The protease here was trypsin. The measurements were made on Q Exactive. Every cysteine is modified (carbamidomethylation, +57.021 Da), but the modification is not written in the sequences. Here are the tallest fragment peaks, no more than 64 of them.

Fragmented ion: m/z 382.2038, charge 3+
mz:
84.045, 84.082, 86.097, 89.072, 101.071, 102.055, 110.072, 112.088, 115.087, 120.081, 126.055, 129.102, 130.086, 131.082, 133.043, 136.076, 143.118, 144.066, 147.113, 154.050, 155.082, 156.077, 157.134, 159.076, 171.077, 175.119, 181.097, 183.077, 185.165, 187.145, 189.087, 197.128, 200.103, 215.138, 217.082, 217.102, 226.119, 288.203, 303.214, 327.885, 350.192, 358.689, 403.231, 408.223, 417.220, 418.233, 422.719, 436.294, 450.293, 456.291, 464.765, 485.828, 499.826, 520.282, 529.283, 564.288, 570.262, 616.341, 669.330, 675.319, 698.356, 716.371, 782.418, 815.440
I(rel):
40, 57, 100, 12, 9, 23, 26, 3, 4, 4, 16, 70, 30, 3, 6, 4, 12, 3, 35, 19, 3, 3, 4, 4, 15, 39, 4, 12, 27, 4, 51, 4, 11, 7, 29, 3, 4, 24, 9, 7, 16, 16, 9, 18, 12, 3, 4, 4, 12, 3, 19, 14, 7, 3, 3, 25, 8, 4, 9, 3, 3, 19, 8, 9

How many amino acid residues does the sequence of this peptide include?
Its length is 10 residues.

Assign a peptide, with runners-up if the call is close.
1. SEIVSRNPDK - 0.99

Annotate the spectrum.
y1 = 147.11 | y6 = 716.37 | y6²⁺ = 358.69 | y7 = 815.44 | y7²⁺ = 408.22 | y8²⁺ = 464.77 | y9²⁺ = 529.28 | b2 = 217.08 | y1-H2O = 129.10 | y1-NH3 = 130.09 | y6-H2O = 698.36 | y9-H2O²⁺ = 520.28 | a2 = 189.09 | int IVSR = 456.29 | imm. E-H2O = 84.05 | imm. K-NH3 = 84.08 | imm. L/I = 86.10 | imm. E = 102.06 | imm. R-NH3 = 112.09

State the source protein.
Medium-chain fatty acid--CoA ligase (alkK, Q1CYM5), residues 27 to 36.

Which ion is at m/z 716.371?
At m/z 716.371: y6, corresponding to the last 6 residues (SRNPDK), charge 1+.

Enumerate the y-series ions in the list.
y1, y6, y7, y8 and y9.